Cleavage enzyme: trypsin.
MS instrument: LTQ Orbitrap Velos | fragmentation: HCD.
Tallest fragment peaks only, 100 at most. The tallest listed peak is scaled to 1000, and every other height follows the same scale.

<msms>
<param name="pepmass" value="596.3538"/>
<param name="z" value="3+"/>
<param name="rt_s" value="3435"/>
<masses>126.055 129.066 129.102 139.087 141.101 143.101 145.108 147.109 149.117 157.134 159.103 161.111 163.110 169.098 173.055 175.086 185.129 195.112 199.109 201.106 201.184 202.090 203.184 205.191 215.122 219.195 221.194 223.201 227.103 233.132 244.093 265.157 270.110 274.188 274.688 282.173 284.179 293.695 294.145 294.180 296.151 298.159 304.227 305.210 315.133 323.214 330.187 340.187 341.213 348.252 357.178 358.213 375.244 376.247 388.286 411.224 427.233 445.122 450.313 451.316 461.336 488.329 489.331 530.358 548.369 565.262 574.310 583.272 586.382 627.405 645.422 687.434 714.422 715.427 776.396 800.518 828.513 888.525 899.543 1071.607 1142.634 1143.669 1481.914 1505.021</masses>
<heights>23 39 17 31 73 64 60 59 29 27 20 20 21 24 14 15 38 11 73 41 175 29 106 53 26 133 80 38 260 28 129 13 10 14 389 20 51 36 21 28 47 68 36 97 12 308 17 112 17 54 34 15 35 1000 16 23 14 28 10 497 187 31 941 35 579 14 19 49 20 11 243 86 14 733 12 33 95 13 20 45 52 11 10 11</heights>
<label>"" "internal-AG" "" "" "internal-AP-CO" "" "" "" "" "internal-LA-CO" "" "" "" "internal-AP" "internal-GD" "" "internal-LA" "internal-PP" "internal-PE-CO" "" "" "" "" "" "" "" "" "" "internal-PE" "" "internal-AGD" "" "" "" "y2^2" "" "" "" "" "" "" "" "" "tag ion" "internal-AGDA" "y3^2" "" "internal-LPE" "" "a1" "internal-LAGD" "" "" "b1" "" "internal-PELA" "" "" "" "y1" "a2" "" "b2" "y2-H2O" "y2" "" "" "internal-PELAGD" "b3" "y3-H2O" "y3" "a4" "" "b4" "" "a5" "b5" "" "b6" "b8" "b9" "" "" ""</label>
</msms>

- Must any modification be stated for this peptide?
  Yes. The peptide carries the following: an iTRAQ 8-plex tag on the N-terminus and an iTRAQ 8-plex tag on K12.

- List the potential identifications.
  1. (+304.21)-ALPELAGDAPPK(+304.21), secure

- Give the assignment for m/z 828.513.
  The peak at m/z 828.513 is b5: the first 5 residues (ALPEL), charge 1+.

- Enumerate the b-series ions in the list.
  b1, b2, b3, b4, b5, b6, b8 and b9.

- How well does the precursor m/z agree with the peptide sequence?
  The calculated m/z comes out at 596.3556, for an error of -3.0 ppm.